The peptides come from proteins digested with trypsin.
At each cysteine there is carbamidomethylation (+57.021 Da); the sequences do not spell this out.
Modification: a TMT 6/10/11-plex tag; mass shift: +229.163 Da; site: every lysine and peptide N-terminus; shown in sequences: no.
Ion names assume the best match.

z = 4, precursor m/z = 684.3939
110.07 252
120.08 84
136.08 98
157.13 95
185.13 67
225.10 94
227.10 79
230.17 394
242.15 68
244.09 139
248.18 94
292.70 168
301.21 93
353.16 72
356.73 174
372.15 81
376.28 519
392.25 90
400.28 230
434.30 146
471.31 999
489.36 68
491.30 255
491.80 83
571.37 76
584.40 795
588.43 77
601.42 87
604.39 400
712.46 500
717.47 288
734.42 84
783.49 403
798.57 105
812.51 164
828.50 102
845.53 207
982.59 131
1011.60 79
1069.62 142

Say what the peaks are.
y1 at 376.28, y2 at 491.30, y3 at 604.39, y4 at 717.47, y5 at 845.53, y6 at 982.59, y6++ at 491.80, y7 at 1069.62, y11++ at 734.42, b1 at 301.21, b2 at 400.28, b3 at 471.31, b4 at 584.40, b5 at 712.46, b6 at 783.49, b8 at 1011.60, y5-NH3 at 828.50, internal AL-CO at 157.13, internal AL at 185.13, internal SH at 225.10, internal LQ at 242.15, internal DQ at 244.09, internal SHQ at 353.16, internal DQQ at 372.15, immonium H at 110.07, tag ion at 230.17

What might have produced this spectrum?
AVALQALDQQVDALSHQILDK
Confidence in the match: very strong
Alternative assignments: none close

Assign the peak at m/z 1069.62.
m/z 1069.62: y7, the last 7 residues (SHQILDK), charge 1+.